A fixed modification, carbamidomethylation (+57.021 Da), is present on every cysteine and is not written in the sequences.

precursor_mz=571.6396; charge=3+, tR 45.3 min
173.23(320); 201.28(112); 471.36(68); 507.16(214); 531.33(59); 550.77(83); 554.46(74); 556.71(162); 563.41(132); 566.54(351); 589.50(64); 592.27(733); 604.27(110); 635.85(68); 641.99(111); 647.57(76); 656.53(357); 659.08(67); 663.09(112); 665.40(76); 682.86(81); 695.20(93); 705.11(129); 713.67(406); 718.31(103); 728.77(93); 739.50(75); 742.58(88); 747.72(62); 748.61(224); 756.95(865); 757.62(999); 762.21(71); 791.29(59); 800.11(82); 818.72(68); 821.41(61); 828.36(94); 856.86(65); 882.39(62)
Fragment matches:
ion	m/z
y_8^2+	471.36
y_9^2+	507.16
y_10^2+	563.41
y_11^2+	592.27
y_12^2+	656.53
y_13^2+	713.67
y_14^2+	756.95
b_2	201.28
b_5	531.33
y_10-18^2+	554.46
y_12-18^2+	647.57
b_9-18	882.39
a_2	173.23
Candidate sequences:
1) SLSNEGLAQNASRLPR: 90%
Modified residues: none
Share of listed intensity explained: 49%
From protein: Calmodulin-regulated spectrin-associated protein 2 isoform X1 (CAMSAP2, A0A6J0SZ40)
Position in protein: 465-480
Taxon: Pogona vitticeps
Residues whose order the peaks leave open: S1-L2, Q9-R16

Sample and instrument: Organism of origin: Pogona vitticeps. Protein cleavage by trypsin. Instrument for these spectra: Orbitrap Fusion Lumos. Low-resolution MS/MS; allow 0.5 m/z on fragment masses.